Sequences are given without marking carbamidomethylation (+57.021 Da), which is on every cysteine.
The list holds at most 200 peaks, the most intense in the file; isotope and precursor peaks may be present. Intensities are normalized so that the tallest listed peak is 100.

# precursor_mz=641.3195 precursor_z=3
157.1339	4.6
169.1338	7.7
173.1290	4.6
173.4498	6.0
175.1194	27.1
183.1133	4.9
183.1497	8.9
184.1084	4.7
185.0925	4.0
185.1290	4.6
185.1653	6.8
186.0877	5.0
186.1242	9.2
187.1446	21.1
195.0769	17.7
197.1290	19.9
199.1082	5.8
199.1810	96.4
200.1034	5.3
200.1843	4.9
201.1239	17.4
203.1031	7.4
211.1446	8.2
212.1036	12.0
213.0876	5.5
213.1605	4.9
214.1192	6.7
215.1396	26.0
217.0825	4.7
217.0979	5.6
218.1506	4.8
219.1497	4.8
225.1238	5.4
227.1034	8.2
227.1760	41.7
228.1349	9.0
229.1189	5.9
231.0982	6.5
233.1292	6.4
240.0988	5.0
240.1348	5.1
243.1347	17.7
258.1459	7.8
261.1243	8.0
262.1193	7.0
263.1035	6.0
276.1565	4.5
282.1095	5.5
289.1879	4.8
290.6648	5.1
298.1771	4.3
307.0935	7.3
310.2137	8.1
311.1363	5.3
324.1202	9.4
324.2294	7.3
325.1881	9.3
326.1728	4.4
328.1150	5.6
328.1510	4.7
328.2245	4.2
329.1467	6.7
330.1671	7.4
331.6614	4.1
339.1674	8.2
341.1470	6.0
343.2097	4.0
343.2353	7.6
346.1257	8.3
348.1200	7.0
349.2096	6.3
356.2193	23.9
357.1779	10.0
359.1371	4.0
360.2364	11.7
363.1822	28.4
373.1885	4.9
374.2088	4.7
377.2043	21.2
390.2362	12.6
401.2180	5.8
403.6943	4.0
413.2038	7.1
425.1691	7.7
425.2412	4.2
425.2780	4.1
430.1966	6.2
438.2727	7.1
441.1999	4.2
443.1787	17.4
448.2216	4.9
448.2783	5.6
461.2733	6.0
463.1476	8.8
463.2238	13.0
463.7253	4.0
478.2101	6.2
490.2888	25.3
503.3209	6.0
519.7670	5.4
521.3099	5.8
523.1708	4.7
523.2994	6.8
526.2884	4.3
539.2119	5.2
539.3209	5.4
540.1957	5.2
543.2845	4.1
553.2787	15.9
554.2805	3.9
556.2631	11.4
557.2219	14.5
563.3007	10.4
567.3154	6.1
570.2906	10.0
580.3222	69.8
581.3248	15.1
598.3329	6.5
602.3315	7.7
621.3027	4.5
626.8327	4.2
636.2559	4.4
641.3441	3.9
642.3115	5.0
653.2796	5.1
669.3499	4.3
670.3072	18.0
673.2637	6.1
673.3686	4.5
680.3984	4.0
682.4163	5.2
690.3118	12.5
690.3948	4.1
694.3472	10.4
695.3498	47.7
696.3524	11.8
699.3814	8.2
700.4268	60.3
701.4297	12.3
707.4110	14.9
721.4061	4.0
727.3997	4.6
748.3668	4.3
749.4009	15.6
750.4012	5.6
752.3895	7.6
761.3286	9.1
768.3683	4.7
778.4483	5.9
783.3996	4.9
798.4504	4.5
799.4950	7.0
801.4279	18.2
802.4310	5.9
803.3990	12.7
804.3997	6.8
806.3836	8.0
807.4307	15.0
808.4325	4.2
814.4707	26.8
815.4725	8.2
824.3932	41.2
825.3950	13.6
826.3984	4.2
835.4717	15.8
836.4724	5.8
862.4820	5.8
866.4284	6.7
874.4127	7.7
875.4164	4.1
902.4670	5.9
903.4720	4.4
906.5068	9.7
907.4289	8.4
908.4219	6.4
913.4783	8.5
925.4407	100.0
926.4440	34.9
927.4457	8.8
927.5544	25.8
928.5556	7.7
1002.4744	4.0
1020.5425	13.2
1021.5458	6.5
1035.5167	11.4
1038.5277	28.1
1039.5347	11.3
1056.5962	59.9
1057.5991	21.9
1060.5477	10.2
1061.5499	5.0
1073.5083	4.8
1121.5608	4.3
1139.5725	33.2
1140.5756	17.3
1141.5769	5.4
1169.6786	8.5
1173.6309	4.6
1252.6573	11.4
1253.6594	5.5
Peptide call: NPETDILTITEN[Deamidated]GYGKR
Certainty: 99%
Modifications: deamidation on N12
Intensity explained: 35%
Cleavages seen: 13 of 16
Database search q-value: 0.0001
Organism: Fusobacterium nucleatum
Peaks accounted for:
175.1194: y1
360.2364: y3
523.2994: y4
580.3222: y5
290.6648: y5 2+
695.3498: y6
824.3932: y7
925.4407: y8
463.2238: y8 2+
1038.5277: y9
519.7670: y9 2+
1139.5725: y10
570.2906: y10 2+
1252.6573: y11
626.8327: y11 2+
212.1036: b2
341.1470: b3
557.2219: b5
670.3072: b6
343.2097: y3-NH3
563.3007: y5-NH3
806.3836: y7-H2O
403.6943: y7-H2O 2+
907.4289: y8-H2O
1121.5608: y10-H2O
195.0769: b2-NH3
324.1202: b3-NH3
425.1691: b4-NH3
539.2119: b5-H2O
540.1957: b5-NH3
653.2796: b6-NH3
866.4284: b8-H2O
184.1084: a2
642.3115: a6
310.2137: internal ILT-H2O
328.1150: internal ETD-H2O
328.1510: internal PET
328.2245: internal ILT
330.1671: internal TDI
346.1257: internal ETD
443.1787: internal PETD
556.2631: internal PETDI
669.3499: internal PETDIL
463.7253: y8 2+ iso1
581.3248: y5 iso1
696.3524: y6 iso1
825.3950: y7 iso1
826.3984: y7 iso2
926.4440: y8 iso1
927.4457: y8 iso2
1039.5347: y9 iso1
1140.5756: y10 iso1
1141.5769: y10 iso2
1253.6594: y11 iso1

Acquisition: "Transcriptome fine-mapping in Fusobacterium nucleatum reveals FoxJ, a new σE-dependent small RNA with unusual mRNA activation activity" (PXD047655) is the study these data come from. Material from Fusobacterium nucleatum subsp. nucleatum ATCC 23726 was analysed. Experimental condition: strain: ATCC 23726; material: cells; genome: NZ_CP028109.1. Proteins were digested with trypsin. Instrument used: Orbitrap Fusion. Fragmentation used: HCD.